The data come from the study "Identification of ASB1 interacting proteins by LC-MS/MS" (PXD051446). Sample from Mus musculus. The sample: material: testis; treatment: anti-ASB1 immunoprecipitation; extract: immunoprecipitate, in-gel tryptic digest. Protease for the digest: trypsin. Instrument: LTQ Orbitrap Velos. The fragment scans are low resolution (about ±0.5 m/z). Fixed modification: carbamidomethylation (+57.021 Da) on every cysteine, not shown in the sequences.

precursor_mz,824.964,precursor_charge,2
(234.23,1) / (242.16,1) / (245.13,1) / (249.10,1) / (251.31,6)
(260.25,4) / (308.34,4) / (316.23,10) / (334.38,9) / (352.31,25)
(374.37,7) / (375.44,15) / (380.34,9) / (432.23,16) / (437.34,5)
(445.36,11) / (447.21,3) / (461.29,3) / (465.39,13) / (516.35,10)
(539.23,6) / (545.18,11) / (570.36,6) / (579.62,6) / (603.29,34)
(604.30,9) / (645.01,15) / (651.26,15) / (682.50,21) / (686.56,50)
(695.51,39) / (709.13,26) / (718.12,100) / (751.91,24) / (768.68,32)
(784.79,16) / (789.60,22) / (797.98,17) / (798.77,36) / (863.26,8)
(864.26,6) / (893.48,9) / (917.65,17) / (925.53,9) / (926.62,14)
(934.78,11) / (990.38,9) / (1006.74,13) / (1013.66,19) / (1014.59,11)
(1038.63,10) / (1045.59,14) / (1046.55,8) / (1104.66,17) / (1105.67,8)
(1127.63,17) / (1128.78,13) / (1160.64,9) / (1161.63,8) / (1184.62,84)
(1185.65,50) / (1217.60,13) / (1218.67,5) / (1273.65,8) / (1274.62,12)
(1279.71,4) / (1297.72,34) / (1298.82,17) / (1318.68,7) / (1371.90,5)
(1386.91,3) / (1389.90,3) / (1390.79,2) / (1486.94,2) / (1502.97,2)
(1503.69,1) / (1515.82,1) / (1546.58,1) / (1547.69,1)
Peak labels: y2 +LK (260.25); y4 +TA (432.23); y5 +L (545.18); y6 +H (682.50); y8 +LM (926.62); y9 +S (1013.66); y10 +N (1127.63); y11 +G (1184.62); y12 +L (1297.72); y13++ +H (718.12); y14++ +T (768.68); b3 +ITH (352.31); b4 +L (465.39); b10 (1104.66); b11 +L (1217.60); b12 +T (1318.68); b13 +A (1389.90); b13++ (695.51); b14 +L (1502.97); b14++ (751.91); y2-H2O (242.16); y12-H2O (1279.71); y13-H2O++ (709.13); b3-H2O (334.38); b4-H2O (447.21); b13-H2O (1371.90); b13-H2O++ (686.56); a4 (437.34); y9 13C (1014.59); b10 13C (1105.67); y10 13C (1128.78); y11 13C (1185.65); b11 13C (1218.67); y12 13C (1298.82); b13 13C (1390.79)
Best candidate: ITHLGNSLMHLTALK
ID confidence: 99%
Next best: -
Mods: none
Share of listed intensity explained: 63%
Bond coverage: 13 of 14
From protein: Centrosomal protein of 72 kDa (Cep72, Q9D3R3)
Protein positions: 42-56
Protein's organism: Mus musculus
Residues the ladder does not order: L8-M9